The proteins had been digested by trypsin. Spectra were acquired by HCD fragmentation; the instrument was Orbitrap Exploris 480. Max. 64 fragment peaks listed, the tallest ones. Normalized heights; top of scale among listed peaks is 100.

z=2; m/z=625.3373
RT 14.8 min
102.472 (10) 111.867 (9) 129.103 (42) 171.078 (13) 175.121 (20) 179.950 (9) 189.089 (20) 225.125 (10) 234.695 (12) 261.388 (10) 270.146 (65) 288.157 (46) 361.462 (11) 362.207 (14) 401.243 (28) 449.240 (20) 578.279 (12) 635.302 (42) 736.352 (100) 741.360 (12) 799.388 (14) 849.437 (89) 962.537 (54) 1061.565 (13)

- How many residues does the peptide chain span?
  It has 13 residues.

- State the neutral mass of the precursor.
  M = (m/z − 1.00728) × 2 = 1248.660 Da.

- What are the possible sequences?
  STVLITGESGTGK, probability 0.99

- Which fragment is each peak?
  129.10 [y1-H2O], 171.08 [b2-H2O], 189.09 [b2], 270.15 [b3-H2O], 288.16 [b3], 362.21 [y4], 401.24 [b4], 449.24 [y5], 578.28 [y6], 635.30 [y7], 736.35 [y8], 849.44 [y9], 962.54 [y10]